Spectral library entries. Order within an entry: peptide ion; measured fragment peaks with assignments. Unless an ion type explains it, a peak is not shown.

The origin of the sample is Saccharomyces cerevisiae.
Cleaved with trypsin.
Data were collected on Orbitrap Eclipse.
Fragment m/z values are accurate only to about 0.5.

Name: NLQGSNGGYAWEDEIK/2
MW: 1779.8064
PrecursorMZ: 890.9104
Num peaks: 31
356.10 10 b3
389.21 4 y3
504.25 9 y4
614.27 4 b6
632.26 4 y11-H2O++
633.28 25 y5
634.22 12 y5 iso1
671.24 5 b7
704.28 5 y13-H2O++
777.23 45 y14++
819.26 37 y6
834.33 28 y15++
873.38 100 b9-H2O or y7-NH3
945.33 12 b10-NH3
946.38 5 b10-NH3 iso1
962.40 6 b10
1053.39 12 y8
1110.41 10 y9
1111.38 4 y9 iso1
1131.41 10 b11-NH3
1148.42 10 b11
1167.41 21 y10
1168.47 12 y10 iso1
1277.37 7 b12
1281.46 20 y11
1282.41 12 y11 iso1
1368.51 8 y12
1408.52 8 y13-NH3
1425.60 47 y13
1426.53 33 y13 iso1
1634.59 6 b15
Confidence: 99%